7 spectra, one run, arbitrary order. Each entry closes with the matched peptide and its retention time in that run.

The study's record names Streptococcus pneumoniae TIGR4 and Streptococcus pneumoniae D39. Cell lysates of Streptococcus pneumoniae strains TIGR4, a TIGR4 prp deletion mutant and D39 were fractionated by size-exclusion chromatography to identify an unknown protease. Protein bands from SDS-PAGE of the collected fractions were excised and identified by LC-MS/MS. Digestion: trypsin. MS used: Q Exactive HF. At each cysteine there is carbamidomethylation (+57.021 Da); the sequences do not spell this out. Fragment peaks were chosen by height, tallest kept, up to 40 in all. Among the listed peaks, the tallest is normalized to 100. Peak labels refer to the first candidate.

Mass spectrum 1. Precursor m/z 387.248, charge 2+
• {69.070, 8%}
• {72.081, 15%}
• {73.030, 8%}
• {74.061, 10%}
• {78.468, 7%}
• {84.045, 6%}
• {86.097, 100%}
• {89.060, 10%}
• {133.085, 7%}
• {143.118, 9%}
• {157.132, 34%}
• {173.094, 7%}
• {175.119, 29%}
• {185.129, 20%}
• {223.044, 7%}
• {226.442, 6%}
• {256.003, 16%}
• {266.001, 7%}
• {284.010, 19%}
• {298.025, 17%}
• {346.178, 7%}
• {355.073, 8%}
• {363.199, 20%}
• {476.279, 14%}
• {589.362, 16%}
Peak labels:
175.119: y1
363.199: y3
476.279: y4
589.362: y5
185.129: b2
346.178: y3-17
157.132: a2
74.061: Imm-T
86.097: Imm-L/I
Suggested sequence: IAILTSR (probable)
Eluted at 51.2 min

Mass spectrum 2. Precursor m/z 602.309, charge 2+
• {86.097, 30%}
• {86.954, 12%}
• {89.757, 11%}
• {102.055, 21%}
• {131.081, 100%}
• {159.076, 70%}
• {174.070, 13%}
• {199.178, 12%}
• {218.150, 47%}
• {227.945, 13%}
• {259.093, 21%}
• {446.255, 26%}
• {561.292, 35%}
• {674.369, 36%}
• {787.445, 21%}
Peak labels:
218.150: y2
446.255: y4
561.292: y5
674.369: y6
787.445: y7
159.076: b2
131.081: a2
259.093: int EE
86.097: Imm-L/I
102.055: Imm-E
Suggested sequence: SAEELIDIDAK (secure)
Eluted at 60.8 min

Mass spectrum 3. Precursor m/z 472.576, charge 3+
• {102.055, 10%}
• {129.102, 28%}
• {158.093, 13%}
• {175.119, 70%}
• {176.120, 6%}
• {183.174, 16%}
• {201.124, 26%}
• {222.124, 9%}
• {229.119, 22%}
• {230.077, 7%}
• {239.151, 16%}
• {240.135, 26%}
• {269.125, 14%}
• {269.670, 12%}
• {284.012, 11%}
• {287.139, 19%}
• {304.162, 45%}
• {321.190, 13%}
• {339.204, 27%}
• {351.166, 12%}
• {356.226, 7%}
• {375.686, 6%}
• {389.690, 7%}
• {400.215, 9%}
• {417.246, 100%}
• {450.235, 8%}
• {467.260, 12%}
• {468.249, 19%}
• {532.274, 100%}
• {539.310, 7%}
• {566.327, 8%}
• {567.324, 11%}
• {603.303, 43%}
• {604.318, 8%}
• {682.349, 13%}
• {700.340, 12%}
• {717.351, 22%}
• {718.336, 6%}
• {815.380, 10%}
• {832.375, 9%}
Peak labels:
175.119: y1
304.162: y2
417.246: y3
532.274: y4
603.303: y5
717.351: y6
832.375: y7
356.226: b3
158.093: y1-17
287.139: y2-17
400.215: y3-17
239.151: b2-18
240.135: b2-17
339.204: b3-17
467.260: b4-18
468.249: b4-17
566.327: b5-18
567.324: b5-17
682.349: b6-17
201.124: int VE-28
229.119: int VE
230.077: int DN
102.055: Imm-E
Suggested sequence: QKVEVDNADIER (secure)
Eluted at 44.5 min

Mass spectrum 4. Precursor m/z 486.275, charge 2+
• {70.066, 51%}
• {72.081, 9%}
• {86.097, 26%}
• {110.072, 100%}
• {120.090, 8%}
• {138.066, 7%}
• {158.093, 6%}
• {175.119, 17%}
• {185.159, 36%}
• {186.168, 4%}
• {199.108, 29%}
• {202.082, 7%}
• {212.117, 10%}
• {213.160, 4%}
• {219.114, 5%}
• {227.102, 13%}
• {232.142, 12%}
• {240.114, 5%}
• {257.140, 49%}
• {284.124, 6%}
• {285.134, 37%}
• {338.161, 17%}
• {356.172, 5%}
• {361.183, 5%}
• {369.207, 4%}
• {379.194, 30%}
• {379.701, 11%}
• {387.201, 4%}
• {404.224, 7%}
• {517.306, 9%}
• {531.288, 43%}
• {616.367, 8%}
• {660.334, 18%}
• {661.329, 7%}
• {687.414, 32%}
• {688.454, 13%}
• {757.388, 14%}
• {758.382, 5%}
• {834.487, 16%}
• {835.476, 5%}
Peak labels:
175.119: y1
404.224: y4
517.306: y5
616.367: y6
687.414: y7
834.487: y8
285.134: b2
356.172: b3
158.093: y1-17
387.201: y4-17
338.161: b3-18
257.140: a2
213.160: int VI
219.114: int FA
72.081: Imm-V
86.097: Imm-L/I
110.072: Imm-H
Suggested sequence: HFAVIGTAR (secure)
Eluted at 49.0 min

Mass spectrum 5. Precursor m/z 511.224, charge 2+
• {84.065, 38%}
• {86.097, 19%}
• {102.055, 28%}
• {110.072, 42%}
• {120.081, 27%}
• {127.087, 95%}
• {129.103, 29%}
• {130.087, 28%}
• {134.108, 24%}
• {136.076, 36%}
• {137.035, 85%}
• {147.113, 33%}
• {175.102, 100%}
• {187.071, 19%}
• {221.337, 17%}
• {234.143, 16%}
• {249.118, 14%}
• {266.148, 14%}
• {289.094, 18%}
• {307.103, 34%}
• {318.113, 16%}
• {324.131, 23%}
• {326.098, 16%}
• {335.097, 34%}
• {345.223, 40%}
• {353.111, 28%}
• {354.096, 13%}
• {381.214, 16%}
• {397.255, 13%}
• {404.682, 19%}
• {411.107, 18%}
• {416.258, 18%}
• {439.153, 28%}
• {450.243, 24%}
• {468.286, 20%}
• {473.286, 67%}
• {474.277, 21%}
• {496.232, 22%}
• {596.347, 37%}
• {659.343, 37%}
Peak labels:
147.113: y1
234.143: y2
381.214: y3
496.232: y4
318.113: b3
129.103: y1-18
130.087: y1-17
110.072: Imm-H
120.081: Imm-F
Suggested sequence: AMDAHDFSK (secure)
Eluted at 40.9 min

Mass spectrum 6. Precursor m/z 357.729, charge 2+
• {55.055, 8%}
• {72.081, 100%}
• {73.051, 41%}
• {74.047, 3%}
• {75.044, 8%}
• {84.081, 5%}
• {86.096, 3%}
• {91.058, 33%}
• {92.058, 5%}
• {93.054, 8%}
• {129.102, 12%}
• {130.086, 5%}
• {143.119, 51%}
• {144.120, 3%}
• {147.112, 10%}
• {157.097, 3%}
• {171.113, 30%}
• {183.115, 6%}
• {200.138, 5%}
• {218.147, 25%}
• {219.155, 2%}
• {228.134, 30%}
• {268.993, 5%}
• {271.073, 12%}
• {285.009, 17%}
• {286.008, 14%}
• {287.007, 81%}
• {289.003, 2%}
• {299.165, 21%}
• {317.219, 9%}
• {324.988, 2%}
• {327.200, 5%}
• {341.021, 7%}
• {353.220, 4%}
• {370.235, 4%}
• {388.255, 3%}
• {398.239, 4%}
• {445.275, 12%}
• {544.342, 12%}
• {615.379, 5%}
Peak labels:
147.112: y1
218.147: y2
317.219: y3
388.255: y4
445.275: y5
544.342: y6
615.379: y7
171.113: b2
327.200: b4
398.239: b5
129.102: y1-18
130.086: y1-17
200.138: y2-18
143.119: a2
157.097: int VG
228.134: int AVG
72.081: Imm-V
84.081: Imm-K-17
144.120: a2 isotope
Suggested sequence: VAVGAVAK (secure)
Eluted at 37.9 min

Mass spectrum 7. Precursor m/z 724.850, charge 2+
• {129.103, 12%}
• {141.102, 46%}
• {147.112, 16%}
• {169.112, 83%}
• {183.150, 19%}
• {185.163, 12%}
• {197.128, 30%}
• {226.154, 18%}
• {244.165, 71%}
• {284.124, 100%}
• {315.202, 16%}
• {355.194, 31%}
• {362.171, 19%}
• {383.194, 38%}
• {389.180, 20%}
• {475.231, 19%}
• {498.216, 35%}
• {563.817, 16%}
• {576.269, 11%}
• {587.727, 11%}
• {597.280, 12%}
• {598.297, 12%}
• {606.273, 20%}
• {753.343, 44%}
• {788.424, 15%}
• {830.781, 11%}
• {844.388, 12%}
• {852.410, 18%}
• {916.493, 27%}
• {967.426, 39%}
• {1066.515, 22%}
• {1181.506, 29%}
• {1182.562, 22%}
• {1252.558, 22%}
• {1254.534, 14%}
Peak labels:
147.112: y1
244.165: y2
315.202: y3
475.231: y4
606.273: y5
753.343: y6
852.410: y7
967.426: y8
1066.515: y9
1252.558: y11
197.128: b2
383.194: b4
597.280: b6
129.103: y1-18
226.154: y2-18
355.194: a4
284.124: int PAD
362.171: int DVF
498.216: int PADVD
Suggested sequence: VPADVDVFMCAPK (secure)
Eluted at 68.9 min